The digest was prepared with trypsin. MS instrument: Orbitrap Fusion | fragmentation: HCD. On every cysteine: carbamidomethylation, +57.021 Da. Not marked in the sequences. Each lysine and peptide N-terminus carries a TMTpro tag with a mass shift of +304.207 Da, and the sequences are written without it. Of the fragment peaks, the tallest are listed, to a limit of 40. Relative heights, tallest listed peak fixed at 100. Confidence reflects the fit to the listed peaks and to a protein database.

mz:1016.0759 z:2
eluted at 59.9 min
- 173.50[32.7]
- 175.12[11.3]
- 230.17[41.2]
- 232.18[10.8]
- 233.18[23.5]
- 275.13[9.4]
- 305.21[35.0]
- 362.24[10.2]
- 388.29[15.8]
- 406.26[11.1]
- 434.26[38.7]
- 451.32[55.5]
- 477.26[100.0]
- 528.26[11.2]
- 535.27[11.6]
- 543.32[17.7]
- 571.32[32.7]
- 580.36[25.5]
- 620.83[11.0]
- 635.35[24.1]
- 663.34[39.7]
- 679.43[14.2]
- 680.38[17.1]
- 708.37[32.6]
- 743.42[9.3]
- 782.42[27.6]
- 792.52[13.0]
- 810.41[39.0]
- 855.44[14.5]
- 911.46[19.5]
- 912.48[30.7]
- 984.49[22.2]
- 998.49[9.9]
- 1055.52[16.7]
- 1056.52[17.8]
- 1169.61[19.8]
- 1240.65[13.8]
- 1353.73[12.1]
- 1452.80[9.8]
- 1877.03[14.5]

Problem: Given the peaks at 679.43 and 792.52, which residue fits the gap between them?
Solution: gap=113.09; residue=leucine or isoleucine (L/I); residue mass=113.08

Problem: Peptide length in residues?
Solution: It has 12 residues.

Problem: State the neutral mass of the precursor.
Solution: Subtract 1.00728 from the m/z and multiply the result by 2: 2030.137 Da.

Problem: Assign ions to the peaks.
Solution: y1 at 451.32 | y2 at 580.36 | y3 at 679.43 | y4 at 792.52 | b1 at 434.26 | b2 at 571.32 | b3 at 708.37 | b4 at 855.44 | b5 at 984.49 | b6 at 1055.52 | b6^2 at 528.26 | a1 at 406.26 | a2 at 543.32 | a3 at 680.38 | cleaved tag at 305.21 | b6 iso1 at 1056.52

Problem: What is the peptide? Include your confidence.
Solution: EHHFEAIALVEK
Assignment confidence: 99%

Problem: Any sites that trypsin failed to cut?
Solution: It has none.

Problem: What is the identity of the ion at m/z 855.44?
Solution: m/z: 855.44 | Ion: b4 | Description: the first 4 residues (EHHF), charge 1+